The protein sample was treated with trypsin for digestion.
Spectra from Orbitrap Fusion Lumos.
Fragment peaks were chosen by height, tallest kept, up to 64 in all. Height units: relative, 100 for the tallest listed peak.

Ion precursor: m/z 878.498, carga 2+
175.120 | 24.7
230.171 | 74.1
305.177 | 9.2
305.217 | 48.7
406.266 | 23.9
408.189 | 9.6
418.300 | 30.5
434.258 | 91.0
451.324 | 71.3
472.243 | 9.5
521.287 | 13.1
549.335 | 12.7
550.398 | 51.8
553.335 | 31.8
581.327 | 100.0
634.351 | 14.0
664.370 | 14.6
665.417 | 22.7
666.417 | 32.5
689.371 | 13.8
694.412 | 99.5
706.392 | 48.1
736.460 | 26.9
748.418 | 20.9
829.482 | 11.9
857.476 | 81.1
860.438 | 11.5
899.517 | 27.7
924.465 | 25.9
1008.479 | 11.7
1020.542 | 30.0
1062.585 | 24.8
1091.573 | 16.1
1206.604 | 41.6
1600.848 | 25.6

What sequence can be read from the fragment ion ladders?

The precursor's neutral mass is 1754.981 Da, given m/z 878.498 and charge 2+.

y ions in order from the C-terminus, measured from water plus a proton (19.018):
y1 451.324: +432.306 = K(+304.21)
y2 550.398: +99.074 = V
y3 665.417: +115.019 = D
y4 736.460: +71.043 = A
y5 899.517: +163.057 = Y
y6 1062.585: +163.068 = Y
Last y ion to whole peptide (MH+): 693.40 = a stretch that the mass alone does not identify

Reading the b ions from the N-terminus, with a proton (1.007) as the start:
b1 434.258: +433.251 = E with the terminal +304.21
b2 581.327: +147.069 = F
b3 694.412: +113.085 = L/I
b4 857.476: +163.064 = Y
b5 1020.542: +163.066 = Y
b6 1091.573: +71.031 = A
b7 1206.604: +115.031 = D
From the end of the b ladder to the whole peptide (MH+, less water): 531.37 = maybe K(+304.21) + V; order not shown

Calculated mass 1754.974 Da; matched peptide (+304.21)-EFIYYADVK(+304.21). These steps cannot tell L from I.

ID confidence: 99%
Fragment annotation:
- intact tag, 305.217
- a1, 406.266
- b1, 434.258
- y1, 451.324
- y2, 550.398
- a2, 553.335
- b2, 581.327
- y3, 665.417
- a3, 666.417
- b3, 694.412
- y4, 736.460
- a4, 829.482
- b4, 857.476
- y5, 899.517
- b5, 1020.542
- y6, 1062.585
- b6, 1091.573
- b7, 1206.604